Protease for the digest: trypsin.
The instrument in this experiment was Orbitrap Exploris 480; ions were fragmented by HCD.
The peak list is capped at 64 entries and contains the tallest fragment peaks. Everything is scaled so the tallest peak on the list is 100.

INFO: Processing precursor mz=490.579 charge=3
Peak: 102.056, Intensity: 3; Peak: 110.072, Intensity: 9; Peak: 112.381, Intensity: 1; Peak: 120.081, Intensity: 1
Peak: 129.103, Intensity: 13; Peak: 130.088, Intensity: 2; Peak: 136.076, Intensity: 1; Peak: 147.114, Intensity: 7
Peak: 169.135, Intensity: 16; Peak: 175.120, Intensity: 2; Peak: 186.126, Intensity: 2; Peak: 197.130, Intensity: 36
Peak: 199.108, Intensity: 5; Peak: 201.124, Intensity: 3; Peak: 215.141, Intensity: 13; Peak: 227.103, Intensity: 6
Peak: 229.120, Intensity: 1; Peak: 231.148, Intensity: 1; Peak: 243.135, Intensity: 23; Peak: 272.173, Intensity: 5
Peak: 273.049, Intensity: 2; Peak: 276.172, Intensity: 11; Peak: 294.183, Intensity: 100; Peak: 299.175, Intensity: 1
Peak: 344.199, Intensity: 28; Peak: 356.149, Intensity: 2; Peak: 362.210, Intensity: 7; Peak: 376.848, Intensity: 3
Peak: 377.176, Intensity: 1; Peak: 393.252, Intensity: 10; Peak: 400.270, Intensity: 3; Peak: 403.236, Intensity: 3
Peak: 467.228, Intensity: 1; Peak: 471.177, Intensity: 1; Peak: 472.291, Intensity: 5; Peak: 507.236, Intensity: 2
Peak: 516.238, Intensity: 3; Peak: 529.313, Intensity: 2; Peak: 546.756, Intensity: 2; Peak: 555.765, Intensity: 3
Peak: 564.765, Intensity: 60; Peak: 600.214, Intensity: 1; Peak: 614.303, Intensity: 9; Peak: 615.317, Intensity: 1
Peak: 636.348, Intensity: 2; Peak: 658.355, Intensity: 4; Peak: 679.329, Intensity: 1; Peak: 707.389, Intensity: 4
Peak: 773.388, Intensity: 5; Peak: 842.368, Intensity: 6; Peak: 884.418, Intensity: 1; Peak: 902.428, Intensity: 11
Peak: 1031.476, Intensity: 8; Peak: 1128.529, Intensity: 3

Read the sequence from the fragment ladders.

Neutral mass 1468.715 Da (precursor m/z 490.579, 3+).

y series, read from the C-terminus, starting from water plus a proton (19.018):
y1 175.120: +156.102 = R
y2 272.173: +97.053 = P
y3 400.270: +128.097 = K
y4 529.313: +129.043 = E
y5 658.355: +129.042 = E
y6 773.388: +115.033 = D
y7 902.428: +129.040 = E
y8 1031.476: +129.048 = E
y9 1128.529: +97.053 = P
From the final y ion to the whole peptide (MH+): 341.19 = a gap, left open

That gives [341.19]PEEDEEKPR; these steps do not settle the rest.

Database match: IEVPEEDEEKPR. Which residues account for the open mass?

341.19 Da is IEV, whose residues add up to 341.195.
The peptide's calculated mass is 1468.705 Da.

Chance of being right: 99%
Fragment assignments:
y_9^2: 564.77
b_2: 243.14
a_2: 215.14
y_7: 902.43
y_10^2: 614.30
y_8: 1031.48
y_6: 773.39
y_2: 272.17
y_5: 658.36
y_9: 1128.53
y_9^3: 376.85
y_3: 400.27
y_8^2: 516.24
imm(E): 102.06
y_9-H2O^2: 555.77
y_1: 175.12
y_4: 529.31
PEE internal: 356.15
y_8-H2O^2: 507.24
y_7-H2O: 884.42
PEED internal: 471.18
b_6-H2O: 679.33